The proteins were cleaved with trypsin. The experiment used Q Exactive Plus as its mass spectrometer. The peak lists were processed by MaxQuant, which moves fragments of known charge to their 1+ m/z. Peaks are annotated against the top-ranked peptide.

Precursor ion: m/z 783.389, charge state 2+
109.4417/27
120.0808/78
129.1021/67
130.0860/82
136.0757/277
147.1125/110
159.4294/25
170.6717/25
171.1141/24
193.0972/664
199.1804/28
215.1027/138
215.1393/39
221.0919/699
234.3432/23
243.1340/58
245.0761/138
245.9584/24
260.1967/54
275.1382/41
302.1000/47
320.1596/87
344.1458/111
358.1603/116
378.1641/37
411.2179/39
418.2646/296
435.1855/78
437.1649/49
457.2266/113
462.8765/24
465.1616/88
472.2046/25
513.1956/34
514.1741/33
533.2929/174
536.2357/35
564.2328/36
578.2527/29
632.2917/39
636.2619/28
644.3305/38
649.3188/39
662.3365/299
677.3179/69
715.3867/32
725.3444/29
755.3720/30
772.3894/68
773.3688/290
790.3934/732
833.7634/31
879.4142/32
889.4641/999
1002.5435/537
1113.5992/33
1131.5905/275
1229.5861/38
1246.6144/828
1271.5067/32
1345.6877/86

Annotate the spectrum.
mz,ion
147.11,y1
260.20,y2
418.26,y4
533.29,y5
662.34,y6
790.39,y7
889.46,y8
1002.54,y9
1131.59,y10
1246.61,y11
1345.69,y12
221.09,b2
320.16,b3
435.19,b4
564.23,b5
677.32,b6
129.10,y1-H2O
130.09,y1-NH3
644.33,y6-H2O
772.39,y7-H2O
773.37,y7-NH3
1229.59,y11-NH3
193.10,a2
536.24,a5
649.32,a6
215.10,int VD
215.14,int TI
243.13,int EL
245.08,int DE
302.10,int EDG
344.15,int VDE
358.16,int DEL
378.16,int YVD
457.23,int VDEL
472.20,int VQED
136.08,imm. Y

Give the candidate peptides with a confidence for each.
#1 GYVDELVQEDGTIK (confidence 99%)

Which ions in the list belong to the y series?
y1, y2, y4, y5, y6, y7, y8, y9, y10, y11 and y12.

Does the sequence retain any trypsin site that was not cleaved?
Zero missed sites.

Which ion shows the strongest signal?
That's y8 at m/z 889.4641, in other words the last 8 residues (VQEDGTIK), charge 1+.

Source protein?
Glycosyl hydrolase family 88 (BKM63_20775, A0A1J7BMA9), residues 98 to 111; the same sequence is also encoded elsewhere (other genes: 1).